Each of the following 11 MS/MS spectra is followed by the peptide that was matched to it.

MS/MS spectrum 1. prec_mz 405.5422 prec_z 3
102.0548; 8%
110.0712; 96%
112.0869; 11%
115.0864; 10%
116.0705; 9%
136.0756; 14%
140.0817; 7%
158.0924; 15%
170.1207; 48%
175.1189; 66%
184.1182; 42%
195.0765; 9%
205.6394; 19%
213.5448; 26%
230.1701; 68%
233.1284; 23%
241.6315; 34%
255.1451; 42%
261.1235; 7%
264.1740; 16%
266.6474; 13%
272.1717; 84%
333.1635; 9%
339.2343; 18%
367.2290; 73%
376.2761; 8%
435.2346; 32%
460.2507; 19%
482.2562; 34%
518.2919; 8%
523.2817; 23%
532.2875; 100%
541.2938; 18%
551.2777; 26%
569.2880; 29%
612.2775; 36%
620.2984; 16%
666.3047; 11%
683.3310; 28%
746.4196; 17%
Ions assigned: y1+ at 175.1189, y2+ at 272.1717, y3+ at 435.2346, y4+ at 532.2875, y4++ at 266.6474, b1+ at 367.2290, b1++ at 184.1182, b2+ at 482.2562, b2++ at 241.6315, b3+ at 569.2880, b4+ at 683.3310, y1-NH3+ at 158.0924, y2-NH3+ at 255.1451, b3-H2O+ at 551.2777, b4-NH3+ at 666.3047, b4-H2O++ at 333.1635, a1+ at 339.2343, a3+ at 541.2938, internal PY-CO at 233.1284, internal PY at 261.1235, Imm-H at 110.0712, Imm-R-NH3 at 112.0869, Imm-Y at 136.0756, whole tag at 230.1701
Best candidate: (tmt)-HDSNPYPR (confidence 99%)

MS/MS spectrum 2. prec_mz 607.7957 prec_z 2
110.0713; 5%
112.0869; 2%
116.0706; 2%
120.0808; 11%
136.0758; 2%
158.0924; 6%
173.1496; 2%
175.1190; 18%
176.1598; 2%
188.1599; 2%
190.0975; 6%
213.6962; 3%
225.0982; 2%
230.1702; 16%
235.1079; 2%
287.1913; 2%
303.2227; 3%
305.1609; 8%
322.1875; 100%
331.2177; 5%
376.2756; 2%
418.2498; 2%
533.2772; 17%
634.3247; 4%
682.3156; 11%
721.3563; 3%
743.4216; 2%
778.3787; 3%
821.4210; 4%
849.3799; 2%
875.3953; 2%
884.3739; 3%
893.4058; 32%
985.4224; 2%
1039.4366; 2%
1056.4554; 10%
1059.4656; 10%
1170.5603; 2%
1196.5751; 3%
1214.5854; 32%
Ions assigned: y1+ at 175.1190, y2+ at 322.1875, y6+ at 682.3156, y8+ at 884.3739, b1+ at 331.2177, b2+ at 418.2498, b3+ at 533.2772, b4+ at 634.3247, b5+ at 721.3563, b6+ at 778.3787, b7+ at 893.4058, y1-NH3+ at 158.0924, y2-NH3+ at 305.1609, b7-H2O+ at 875.3953, a1+ at 303.2227, precursor+ at 1214.5854, Imm-R-NH3 at 112.0869, Imm-F at 120.0808, whole tag at 230.1702
Best candidate: (tmt)-TSDTSGDFR (confidence 99%)

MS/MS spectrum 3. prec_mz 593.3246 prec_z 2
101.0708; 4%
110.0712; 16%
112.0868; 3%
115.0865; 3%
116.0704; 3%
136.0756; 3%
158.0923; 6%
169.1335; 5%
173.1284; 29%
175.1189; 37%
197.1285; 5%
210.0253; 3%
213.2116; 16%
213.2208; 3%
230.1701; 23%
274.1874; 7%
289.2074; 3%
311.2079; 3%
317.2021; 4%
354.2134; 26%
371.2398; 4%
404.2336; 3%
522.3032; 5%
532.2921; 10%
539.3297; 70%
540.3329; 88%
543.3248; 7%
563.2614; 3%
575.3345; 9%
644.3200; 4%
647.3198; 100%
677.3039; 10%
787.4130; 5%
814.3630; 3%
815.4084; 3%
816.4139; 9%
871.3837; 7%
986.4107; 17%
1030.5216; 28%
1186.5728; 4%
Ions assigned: y1+ at 175.1189, y2+ at 274.1874, y3+ at 371.2398, y5+ at 539.3297, b1+ at 317.2021, b2+ at 404.2336, b3+ at 532.2921, b4+ at 647.3198, b6+ at 815.4084, y1-NH3+ at 158.0923, y3-NH3+ at 354.2134, y5-NH3+ at 522.3032, a1+ at 289.2074, a6+ at 787.4130, internal PV-CO at 169.1335, internal PV at 197.1285, Imm-Q at 101.0708, Imm-R-NH3 at 112.0868, whole tag at 230.1701
Best candidate: (tmt)-SSQDPAPVR (confidence 99%)

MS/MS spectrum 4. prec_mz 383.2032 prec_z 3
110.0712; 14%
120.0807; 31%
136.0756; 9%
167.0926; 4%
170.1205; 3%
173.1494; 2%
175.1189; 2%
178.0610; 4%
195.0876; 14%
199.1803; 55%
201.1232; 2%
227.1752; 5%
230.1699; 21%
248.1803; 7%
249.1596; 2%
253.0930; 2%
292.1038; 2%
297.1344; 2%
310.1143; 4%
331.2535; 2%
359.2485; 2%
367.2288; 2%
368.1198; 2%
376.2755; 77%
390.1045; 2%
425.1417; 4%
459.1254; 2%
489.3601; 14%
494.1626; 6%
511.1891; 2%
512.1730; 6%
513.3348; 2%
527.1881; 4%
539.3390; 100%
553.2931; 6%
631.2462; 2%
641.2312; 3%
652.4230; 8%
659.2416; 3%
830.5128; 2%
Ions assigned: y1+ at 376.2755, y2+ at 489.3601, b2+ at 195.0876, b3+ at 310.1143, b4+ at 425.1417, b5+ at 512.1730, b6+ at 659.2416, y1-NH3+ at 359.2485, b3-H2O+ at 292.1038, b5-H2O+ at 494.1626, b6-H2O+ at 641.2312, a2+ at 167.0926, a6+ at 631.2462, internal HD at 253.0930, internal HDD at 368.1198, Imm-H at 110.0712, Imm-F at 120.0807, whole tag at 230.1699
Best candidate: GHDDSFLK(tmt) (confidence 99%)

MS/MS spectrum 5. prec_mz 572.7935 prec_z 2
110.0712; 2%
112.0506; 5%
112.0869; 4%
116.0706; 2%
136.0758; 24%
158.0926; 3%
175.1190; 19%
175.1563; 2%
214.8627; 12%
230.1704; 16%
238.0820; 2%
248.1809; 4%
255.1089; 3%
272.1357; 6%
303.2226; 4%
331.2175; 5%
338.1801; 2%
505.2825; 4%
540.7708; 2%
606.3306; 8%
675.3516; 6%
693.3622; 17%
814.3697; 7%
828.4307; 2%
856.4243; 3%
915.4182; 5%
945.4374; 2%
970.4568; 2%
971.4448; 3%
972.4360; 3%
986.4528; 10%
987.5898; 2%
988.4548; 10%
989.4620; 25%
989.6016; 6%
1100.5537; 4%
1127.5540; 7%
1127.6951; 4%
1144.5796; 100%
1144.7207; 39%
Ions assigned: y1+ at 175.1190, y7+ at 814.3697, b1+ at 331.2175, b3+ at 505.2825, b4+ at 606.3306, b5+ at 693.3622, b6+ at 856.4243, y1-NH3+ at 158.0926, y2-NH3+ at 272.1357, b5-H2O+ at 675.3516, a1+ at 303.2226, a6+ at 828.4307, precursor+ at 1144.5796, Imm-R-NH3 at 112.0869, Imm-Y at 136.0758, whole tag at 230.1704
Best candidate: (tmt)-TSSTSYNR (confidence 99%)

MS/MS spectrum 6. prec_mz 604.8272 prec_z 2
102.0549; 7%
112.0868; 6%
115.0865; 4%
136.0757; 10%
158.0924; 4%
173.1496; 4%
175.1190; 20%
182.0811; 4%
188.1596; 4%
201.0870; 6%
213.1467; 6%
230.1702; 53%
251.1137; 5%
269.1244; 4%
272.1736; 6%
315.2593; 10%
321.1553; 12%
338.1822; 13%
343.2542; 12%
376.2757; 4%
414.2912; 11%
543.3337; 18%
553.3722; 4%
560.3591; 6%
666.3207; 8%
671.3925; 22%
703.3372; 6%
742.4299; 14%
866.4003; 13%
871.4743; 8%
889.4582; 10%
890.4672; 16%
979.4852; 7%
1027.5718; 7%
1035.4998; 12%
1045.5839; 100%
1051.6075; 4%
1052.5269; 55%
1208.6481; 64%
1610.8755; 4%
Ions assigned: y1+ at 182.0811, y2+ at 338.1822, y5+ at 666.3207, y7+ at 866.4003, b1+ at 343.2542, b2+ at 414.2912, b3+ at 543.3337, b4+ at 671.3925, b5+ at 742.4299, b6+ at 871.4743, b7+ at 1027.5718, y2-NH3+ at 321.1553, a1+ at 315.2593, precursor+ at 1208.6481, Imm-E at 102.0549, Imm-R-NH3 at 112.0868, Imm-Y at 136.0757, whole tag at 230.1702
Best candidate: (tmt)-LAEQAERY (confidence 99%)

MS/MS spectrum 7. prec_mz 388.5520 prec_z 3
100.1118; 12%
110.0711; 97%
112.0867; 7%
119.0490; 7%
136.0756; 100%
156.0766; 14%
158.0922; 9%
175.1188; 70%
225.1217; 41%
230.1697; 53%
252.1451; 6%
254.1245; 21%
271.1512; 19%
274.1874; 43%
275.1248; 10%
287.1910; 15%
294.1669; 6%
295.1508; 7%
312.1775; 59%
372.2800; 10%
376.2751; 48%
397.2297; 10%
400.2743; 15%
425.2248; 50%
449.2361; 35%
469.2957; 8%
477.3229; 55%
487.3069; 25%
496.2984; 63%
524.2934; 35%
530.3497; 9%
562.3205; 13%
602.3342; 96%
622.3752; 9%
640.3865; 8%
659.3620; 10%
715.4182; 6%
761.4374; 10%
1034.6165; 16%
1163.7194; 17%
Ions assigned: y1+ at 175.1188, y2+ at 312.1775, y3+ at 449.2361, y3++ at 225.1217, y4+ at 562.3205, b1+ at 287.1910, b2+ at 400.2743, b3+ at 487.3069, b4+ at 602.3342, b5+ at 715.4182, y1-NH3+ at 158.0922, y2-H2O+ at 294.1669, y2-NH3+ at 295.1508, b3-H2O+ at 469.2957, a2+ at 372.2800, internal HH at 275.1248, Imm-H at 110.0711, Imm-R-NH3 at 112.0867, whole tag at 230.1697
Best candidate: (tmt)-GLSDIHHR (confidence 90%)

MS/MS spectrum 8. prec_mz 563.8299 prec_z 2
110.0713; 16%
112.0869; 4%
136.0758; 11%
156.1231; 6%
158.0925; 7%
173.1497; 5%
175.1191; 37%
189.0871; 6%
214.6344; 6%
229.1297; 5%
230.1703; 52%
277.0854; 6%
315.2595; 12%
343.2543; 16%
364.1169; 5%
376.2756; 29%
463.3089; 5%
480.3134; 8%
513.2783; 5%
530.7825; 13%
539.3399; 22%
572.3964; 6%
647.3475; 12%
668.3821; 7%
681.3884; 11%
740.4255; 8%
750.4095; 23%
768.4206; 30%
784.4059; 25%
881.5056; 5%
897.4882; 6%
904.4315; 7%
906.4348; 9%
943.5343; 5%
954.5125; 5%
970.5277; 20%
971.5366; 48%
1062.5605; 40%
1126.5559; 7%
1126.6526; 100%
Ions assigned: y1+ at 175.1191, y6+ at 647.3475, y7+ at 784.4059, b1+ at 343.2543, b2+ at 480.3134, b4+ at 681.3884, b5+ at 768.4206, b6+ at 881.5056, y1-NH3+ at 158.0925, y2-NH3+ at 229.1297, y4-H2O++ at 214.6344, b5-H2O+ at 750.4095, a1+ at 315.2595, a5+ at 740.4255, precursor+ at 1126.6526, Imm-H at 110.0713, Imm-R-NH3 at 112.0869, whole tag at 230.1703
Best candidate: (tmt)-LHSNSIAR (confidence 99%)

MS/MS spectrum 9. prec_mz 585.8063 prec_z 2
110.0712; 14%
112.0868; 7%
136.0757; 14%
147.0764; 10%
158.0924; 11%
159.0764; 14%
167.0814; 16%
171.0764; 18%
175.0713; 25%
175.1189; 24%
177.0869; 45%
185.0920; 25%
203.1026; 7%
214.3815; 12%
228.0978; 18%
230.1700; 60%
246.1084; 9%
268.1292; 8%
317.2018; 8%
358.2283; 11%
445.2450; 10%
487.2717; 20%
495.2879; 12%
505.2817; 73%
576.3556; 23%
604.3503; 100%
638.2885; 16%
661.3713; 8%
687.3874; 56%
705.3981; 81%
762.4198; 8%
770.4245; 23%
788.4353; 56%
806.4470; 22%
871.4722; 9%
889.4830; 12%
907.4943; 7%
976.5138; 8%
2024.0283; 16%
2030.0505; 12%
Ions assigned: y2+ at 177.0869, b1+ at 317.2018, b3+ at 505.2817, b4+ at 604.3503, b5+ at 705.3981, b6+ at 806.4470, b7+ at 907.4943, y2-H2O+ at 159.0764, y3-H2O+ at 246.1084, b3-H2O+ at 487.2717, b5-H2O+ at 687.3874, b6-H2O+ at 788.4353, b7-H2O+ at 889.4830, b8-H2O+ at 976.5138, a4+ at 576.3556, internal SS-CO at 147.0764, internal SS at 175.0713, internal TT-H2O at 185.0920, internal TT at 203.1026, whole tag at 230.1700
Best candidate: (tmt)-STSVTTTSSA (confidence 99%)

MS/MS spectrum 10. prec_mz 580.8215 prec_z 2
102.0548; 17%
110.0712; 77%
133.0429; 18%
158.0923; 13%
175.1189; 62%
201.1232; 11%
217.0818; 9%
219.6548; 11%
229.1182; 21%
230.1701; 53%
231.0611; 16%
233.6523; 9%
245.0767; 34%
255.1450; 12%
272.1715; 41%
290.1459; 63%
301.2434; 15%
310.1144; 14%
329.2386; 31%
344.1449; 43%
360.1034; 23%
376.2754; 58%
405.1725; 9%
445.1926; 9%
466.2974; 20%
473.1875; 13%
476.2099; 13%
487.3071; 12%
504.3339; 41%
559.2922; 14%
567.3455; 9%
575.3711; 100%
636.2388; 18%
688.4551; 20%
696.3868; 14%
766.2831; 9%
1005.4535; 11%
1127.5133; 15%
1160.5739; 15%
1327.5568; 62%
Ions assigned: y1+ at 376.2754, y2+ at 504.3339, y3+ at 575.3711, y4+ at 688.4551, b2+ at 229.1182, b3+ at 344.1449, b4+ at 473.1875, y2-NH3+ at 487.3071, a2+ at 201.1232, a4+ at 445.1926, internal DDE at 360.1034, Imm-E at 102.0548, whole tag at 230.1701
Best candidate: LDDEIAQK(tmt) (confidence 99%)

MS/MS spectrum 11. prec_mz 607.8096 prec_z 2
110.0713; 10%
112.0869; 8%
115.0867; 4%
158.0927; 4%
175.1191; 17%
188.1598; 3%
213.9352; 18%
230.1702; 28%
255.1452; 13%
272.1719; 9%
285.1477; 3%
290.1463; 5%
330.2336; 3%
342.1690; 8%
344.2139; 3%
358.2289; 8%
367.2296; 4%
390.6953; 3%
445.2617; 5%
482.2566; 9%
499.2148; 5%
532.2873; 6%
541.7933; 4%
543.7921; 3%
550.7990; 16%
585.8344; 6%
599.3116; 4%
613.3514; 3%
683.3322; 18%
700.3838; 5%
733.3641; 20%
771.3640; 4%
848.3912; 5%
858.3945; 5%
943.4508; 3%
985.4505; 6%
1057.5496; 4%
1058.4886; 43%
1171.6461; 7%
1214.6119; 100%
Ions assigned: y1+ at 175.1191, y2+ at 272.1719, y4+ at 532.2873, y6+ at 733.3641, y7+ at 848.3912, b1+ at 367.2296, b2+ at 482.2566, b4+ at 683.3322, b4++ at 342.1690, b5++ at 390.6953, b6+ at 943.4508, y1-NH3+ at 158.0927, y2-NH3+ at 255.1452, precursor+ at 1214.6119, Imm-H at 110.0713, Imm-R-NH3 at 112.0869, whole tag at 230.1702
Best candidate: (tmt)-HDSNPYPR (confidence 99%)

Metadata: The sample derives from Homo sapiens. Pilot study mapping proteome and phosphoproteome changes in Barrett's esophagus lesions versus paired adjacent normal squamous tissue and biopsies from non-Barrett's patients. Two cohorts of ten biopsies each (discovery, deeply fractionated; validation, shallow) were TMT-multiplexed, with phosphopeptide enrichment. The peptides come from proteins digested with trypsin. Instrument | Q Exactive HF-X. Processing: isotope clusters collapsed and converted to charge 1; other peaks left as measured.